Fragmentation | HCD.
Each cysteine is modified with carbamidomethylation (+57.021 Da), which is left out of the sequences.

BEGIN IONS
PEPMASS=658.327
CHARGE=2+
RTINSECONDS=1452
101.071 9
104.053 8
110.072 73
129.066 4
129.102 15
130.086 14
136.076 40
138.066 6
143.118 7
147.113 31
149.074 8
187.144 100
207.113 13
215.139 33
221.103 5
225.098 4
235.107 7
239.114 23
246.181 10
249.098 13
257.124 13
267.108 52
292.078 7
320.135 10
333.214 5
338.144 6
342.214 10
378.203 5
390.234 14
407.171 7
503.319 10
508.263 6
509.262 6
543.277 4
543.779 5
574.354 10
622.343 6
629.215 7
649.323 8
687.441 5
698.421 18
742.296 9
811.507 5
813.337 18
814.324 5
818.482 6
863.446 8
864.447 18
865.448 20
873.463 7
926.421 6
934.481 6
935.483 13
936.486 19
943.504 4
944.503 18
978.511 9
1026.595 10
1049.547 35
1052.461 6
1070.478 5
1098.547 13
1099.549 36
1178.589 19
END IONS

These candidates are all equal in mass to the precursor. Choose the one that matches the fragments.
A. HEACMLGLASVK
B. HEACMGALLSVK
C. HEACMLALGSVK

C; HEACMLALGSVK.

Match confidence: 0.99
Identified fragments: 110.072 H immonium; 267.108 b2; 1049.547 y10; 147.113 y1; 239.114 a2; 1178.589 y11; 813.337 b7; 129.102 y1-H2O; 390.234 y4; 130.086 y1-NH3; 249.098 b2-H2O; 246.181 y2; 574.354 y6; 503.319 y5; 320.135 b3-H2O; 978.511 y9; 742.296 b6; 649.323 prec-H2O++; 104.053 M immonium; 292.078 internal-CM; 629.215 b5; 407.171 b7++; 926.421 b8; 338.144 b3; 1052.461 b10-H2O; 818.482 y8; 1070.478 b10; 333.214 y3; 687.441 y7